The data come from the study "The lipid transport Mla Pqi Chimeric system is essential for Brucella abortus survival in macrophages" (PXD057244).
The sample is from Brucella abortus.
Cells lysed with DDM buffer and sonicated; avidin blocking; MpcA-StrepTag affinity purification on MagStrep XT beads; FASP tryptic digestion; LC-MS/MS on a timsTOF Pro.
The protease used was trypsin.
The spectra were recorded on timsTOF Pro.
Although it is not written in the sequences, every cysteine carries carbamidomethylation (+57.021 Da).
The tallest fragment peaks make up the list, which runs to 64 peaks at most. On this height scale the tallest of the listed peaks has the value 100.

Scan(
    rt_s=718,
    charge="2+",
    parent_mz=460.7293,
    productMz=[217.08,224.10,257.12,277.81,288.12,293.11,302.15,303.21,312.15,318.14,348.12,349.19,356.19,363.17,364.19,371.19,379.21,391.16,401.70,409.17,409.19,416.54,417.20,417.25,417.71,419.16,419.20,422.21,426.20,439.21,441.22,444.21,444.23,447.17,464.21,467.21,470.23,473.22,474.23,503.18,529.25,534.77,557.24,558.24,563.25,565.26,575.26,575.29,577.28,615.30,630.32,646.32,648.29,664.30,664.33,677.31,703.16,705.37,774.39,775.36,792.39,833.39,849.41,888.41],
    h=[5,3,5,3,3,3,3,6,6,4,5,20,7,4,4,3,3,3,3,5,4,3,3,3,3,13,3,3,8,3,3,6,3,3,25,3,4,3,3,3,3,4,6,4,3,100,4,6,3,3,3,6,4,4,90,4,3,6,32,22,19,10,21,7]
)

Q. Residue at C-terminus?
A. Lysine (K)

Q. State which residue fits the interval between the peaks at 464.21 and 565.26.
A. The gap amounts to 101.05; the matching residue is threonine (T) at residue mass 101.05.

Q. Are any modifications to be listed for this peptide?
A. Modifications to report: none.

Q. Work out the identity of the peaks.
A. 349.19 (y3); 464.21 (y4); 565.26 (y5); 664.33 (y6); 792.39 (y7); 849.41 (y8); 257.12 (b3); 356.19 (b4); 224.10 (y4-NH3++); 646.32 (y6-H2O); 774.39 (y7-H2O); 775.36 (y7-NH3); 217.08 (int(TD)); 348.12 (int(TDM)); 419.16 (int(TDMA)); 444.21 (int(QVTD))

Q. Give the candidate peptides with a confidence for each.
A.
  AGQVTDMAK (prob. 99%)

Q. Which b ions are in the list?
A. b3 and b4.